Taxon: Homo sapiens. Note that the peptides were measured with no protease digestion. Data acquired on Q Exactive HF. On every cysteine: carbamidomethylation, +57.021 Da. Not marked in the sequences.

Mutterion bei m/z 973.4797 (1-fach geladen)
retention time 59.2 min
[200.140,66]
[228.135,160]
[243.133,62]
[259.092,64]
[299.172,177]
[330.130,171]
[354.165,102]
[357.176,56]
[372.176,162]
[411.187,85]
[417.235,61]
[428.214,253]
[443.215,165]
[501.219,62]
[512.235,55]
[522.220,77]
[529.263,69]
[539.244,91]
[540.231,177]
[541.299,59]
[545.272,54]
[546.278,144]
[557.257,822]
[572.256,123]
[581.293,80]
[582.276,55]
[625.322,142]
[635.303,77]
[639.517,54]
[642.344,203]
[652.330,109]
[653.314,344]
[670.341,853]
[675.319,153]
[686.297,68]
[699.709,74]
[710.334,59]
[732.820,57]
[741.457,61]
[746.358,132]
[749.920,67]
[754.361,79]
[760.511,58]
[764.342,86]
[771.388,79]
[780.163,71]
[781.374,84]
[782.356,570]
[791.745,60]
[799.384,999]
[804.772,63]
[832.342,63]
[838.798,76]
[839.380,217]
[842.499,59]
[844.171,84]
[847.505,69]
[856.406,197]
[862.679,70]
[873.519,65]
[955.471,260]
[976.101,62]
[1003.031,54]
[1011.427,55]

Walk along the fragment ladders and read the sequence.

The precursor m/z of 973.4797 at charge 1+ translates to a neutral mass of 972.472 Da.

y series, read from the C-terminus, beginning at water plus a proton (19.018):
y 417.235: +398.217 = an unassigned stretch
y 546.278: +129.043 = E
y 675.319: +129.041 = E
y 746.358: +71.039 = A
Final y -> MH+: 227.12 = maybe A + R, or L/I + N, or Q + V; order not shown

b series (read from the N-terminus; start 1.007, a proton):
b2 228.135: +227.128 = maybe A + R, or L/I + N, or Q + V; order not shown
b3 299.172: +71.037 = A
b4 428.214: +129.042 = E
b5 557.257: +129.043 = E
b6 670.341: +113.084 = L/I
b7 799.384: +129.043 = E
b8 856.406: +57.022 = G
Interval from the last b ion to the full peptide (MH+ less H2O): 99.06 = V

Sequence with mass gaps: <gap 227.128>AEELEGV. Read L as L or I.

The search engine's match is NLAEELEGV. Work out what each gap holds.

227.128: NL, 227.127 by calculation
The whole peptide comes to 972.476 Da, against 972.472 measured.

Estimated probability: 99%
Matched peaks:
mz,ion
799.384,b7
670.341,b6
557.257,b5
782.356,b7-NH3
653.314,b6-NH3
955.471,parent-H2O
428.214,b4
839.380,b8-NH3
642.344,a6
856.406,b8
540.231,b5-NH3
299.172,b3
330.130,internal AEE
443.215,internal LAEE
372.176,internal EEL
228.135,b2
675.319,y6
546.278,y5
746.358,y7
652.330,b6-H2O
354.165,internal EEL-H2O
539.244,b5-H2O
411.187,b4-NH3
781.374,b7-H2O
771.388,a7
529.263,a5
200.140,a2
259.092,internal EE
501.219,internal EELE
243.133,internal EL
417.235,y4